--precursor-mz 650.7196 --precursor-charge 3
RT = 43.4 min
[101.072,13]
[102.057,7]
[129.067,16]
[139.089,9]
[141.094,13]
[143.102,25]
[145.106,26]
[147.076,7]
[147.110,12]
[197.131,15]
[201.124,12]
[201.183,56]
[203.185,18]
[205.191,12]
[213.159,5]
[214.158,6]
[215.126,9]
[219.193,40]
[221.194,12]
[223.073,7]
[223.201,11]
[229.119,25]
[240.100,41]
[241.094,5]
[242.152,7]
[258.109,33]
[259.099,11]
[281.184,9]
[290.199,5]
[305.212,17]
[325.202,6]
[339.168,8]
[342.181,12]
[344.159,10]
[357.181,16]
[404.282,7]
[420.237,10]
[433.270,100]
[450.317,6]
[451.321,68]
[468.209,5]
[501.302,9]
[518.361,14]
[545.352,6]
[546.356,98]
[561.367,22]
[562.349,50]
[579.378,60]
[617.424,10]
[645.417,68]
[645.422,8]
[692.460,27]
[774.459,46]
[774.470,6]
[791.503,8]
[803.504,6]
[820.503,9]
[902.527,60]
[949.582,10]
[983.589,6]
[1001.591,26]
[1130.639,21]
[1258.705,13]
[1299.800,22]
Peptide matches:
- [+304.2054]-QLVEQVEQIQK[+304.2054], probability 90%
Theoretical neutral mass: 1949.1407 Da
Precursor error: -1.9 ppm
Explained intensity: 57%
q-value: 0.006
Protein: Transmembrane emp24 domain-containing protein 9 (TMED9, Q9BVK6)
Residues the ladder does not order: none
Fragment assignments: [(451.321, "y1 +K[+304.2054]"), (579.378, "y2 +Q"), (692.460, "y3 +I"), (820.503, "y4 +Q"), (433.270, "b1 +[+304.2054]-Q"), (546.356, "b2 +L"), (645.422, "b3 +V"), (774.470, "b4 +E"), (902.527, "b5 +Q"), (1001.591, "b6 +V"), (1130.639, "b7 +E"), (1258.705, "b8 +Q"), (561.367, "y2-H2O"), (562.349, "y2-NH3"), (803.504, "y4-NH3"), (983.589, "b6-H2O"), (518.361, "a2"), (617.424, "a3"), (201.124, "internal VE-CO"), (213.159, "internal LV"), (229.119, "internal VE"), (240.100, "internal EQ-H2O"), (242.152, "internal QI"), (258.109, "internal EQ"), (101.072, "immonium Q"), (102.057, "immonium E"), (305.212, "tag ion")]

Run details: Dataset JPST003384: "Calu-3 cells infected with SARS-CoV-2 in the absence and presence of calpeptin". Sampled organism(s): Homo sapiens. Conditions of this sample: strain: Calu-3; material: cells. The peptides result from digestion with trypsin. Instrument used: TripleTOF 5600.